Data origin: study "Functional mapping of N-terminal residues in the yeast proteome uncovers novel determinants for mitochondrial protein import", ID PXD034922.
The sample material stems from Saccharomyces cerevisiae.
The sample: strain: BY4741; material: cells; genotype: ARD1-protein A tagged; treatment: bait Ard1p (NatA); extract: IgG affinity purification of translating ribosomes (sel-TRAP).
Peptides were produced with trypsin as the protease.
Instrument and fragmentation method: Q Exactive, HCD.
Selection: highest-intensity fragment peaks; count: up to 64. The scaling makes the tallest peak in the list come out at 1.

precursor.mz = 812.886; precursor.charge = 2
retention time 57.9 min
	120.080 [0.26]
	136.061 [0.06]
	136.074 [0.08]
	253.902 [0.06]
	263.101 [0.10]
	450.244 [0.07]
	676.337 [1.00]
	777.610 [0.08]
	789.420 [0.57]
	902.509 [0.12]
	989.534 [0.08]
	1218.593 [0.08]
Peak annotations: F immonium (120.080); b2 (263.101); y4 (450.244); y6 (676.337); y7 (789.420); y8 (902.509); y9 (989.534); y11 (1218.593)
Ranking:
- FDGSDNSILPEGAFR	0.99
Mods: none
Calculated mass: 1623.7529 Da
Matched intensity: 89%
Bonds covered: 7 of 14
Source protein: Ribosome quality control complex subunit 2 (RQC2, Q12532)
Taxon: Saccharomyces cerevisiae
Observed mass: 1623.757 Da
Order not fixed by the main ion series: F1-D2, G3-S4, D5-N6, P10-E11, G12-R15